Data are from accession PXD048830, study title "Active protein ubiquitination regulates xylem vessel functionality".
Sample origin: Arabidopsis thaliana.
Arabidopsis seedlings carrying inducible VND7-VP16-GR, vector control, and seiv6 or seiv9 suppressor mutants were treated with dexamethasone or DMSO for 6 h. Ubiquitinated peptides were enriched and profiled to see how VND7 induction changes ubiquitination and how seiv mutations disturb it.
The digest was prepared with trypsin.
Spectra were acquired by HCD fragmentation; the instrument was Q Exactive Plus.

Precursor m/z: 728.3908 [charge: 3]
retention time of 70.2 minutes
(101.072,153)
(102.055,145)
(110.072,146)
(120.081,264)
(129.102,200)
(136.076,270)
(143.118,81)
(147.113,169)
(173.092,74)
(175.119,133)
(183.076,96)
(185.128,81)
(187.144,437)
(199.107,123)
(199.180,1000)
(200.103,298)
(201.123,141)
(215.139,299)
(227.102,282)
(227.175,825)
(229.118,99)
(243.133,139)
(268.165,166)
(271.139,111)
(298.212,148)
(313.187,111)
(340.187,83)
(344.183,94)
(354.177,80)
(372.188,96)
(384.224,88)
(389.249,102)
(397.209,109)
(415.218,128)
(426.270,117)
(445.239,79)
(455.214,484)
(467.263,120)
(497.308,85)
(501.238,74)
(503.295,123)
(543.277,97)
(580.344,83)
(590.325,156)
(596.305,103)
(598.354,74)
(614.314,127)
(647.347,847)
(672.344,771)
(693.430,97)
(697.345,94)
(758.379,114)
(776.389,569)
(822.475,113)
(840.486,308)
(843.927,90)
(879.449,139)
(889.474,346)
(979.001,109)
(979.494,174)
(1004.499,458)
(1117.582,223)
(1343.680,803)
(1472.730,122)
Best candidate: ILAQATLEPELDLEGSNK[GG]K
Certainty: near certain, 99%
Runners-up: n/a
Modified residues: a diglycine remnant of ubiquitin on K18
Calculated mass: 2182.1481 Da
Precursor error: +1.1 ppm
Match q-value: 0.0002
Precursor neutral mass: 2182.151 Da
Annotation: 147.113: y1, 389.249: y2, 503.295: y3, 590.325: y4, 647.347: y5, 776.389: y6, 889.474: y7, 445.239: y7(2+), 1004.499: y8, 1117.582: y9, 1343.680: y11, 672.344: y11(2+), 1472.730: y12, 843.927: y14(2+), 879.449: y15(2+), 979.001: y17(2+), 227.175: b2, 298.212: b3, 426.270: b4, 497.308: b5, 598.354: b6, 840.486: b8, 129.102: y1-H2O, 758.379: y6-H2O, 580.344: b6-H2O, 693.430: b7-H2O, 822.475: b8-H2O, 199.180: a2, 173.092: AT internal, 185.128: LA internal, 187.144: TL-CO internal, 199.107: EP-CO internal, 200.103: AQ internal, 201.123: LD-CO internal, 215.139: TL internal, 227.102: EP internal, 229.118: LD internal, 243.133: LE internal, 271.139: AQA internal, 313.187: LAQ internal, 340.187: LEP internal, 344.183: TLE internal, 372.188: AQAT internal, 384.224: LAQA internal, 415.218: ATLE internal, 455.214: PELD internal, 501.238: GSNK[GG] internal, 697.345: PELDLE internal, 101.072: immonium Q, 102.055: immonium E